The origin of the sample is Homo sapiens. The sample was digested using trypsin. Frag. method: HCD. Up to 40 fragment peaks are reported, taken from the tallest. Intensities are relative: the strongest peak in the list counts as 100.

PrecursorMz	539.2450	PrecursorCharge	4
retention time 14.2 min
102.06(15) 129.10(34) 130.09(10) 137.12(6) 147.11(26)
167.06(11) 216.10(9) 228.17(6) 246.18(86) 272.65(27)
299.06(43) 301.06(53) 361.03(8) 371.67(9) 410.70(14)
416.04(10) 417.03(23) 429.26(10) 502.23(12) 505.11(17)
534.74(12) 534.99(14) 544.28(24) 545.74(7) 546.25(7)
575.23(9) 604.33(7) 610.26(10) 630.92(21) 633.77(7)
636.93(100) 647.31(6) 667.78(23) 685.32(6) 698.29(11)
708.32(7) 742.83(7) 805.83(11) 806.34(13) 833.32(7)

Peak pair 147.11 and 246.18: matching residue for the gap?
Delta = 99.07; match: valine (V) (residue mass 99.07).

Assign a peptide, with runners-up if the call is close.
RSGKN(deam)SQEDSEDSEDKDVK
Posterior probability: 0.98

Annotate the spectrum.
y1 (147.11); y2 (246.18); y5 (604.33); y7++ (410.70); y11++ (633.77); y12++ (698.29); y14++ (805.83); b4 (429.26); b5 (544.28); b5++ (272.65); b9++ (502.23); b10++ (545.74); b11++ (610.26); b12++ (667.78); b15++ (833.32); b17+++ (636.93); y1-H2O (129.10); y1-NH3 (130.09); y2-H2O (228.17); b7-NH3++ (371.67); p-H2O++++ (534.74); p-NH3++++ (534.99); internal SQ (216.10); Imm-E (102.06); y14++ isotope (806.34)

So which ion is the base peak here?
Ion: b17+++. m/z: 636.93. Corresponds to the first 17 residues (RSGKNSQEDSEDSEDKD), charge 3+.

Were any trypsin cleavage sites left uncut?
Cleavage was missed after R1, K4 and K16, for a total of 3.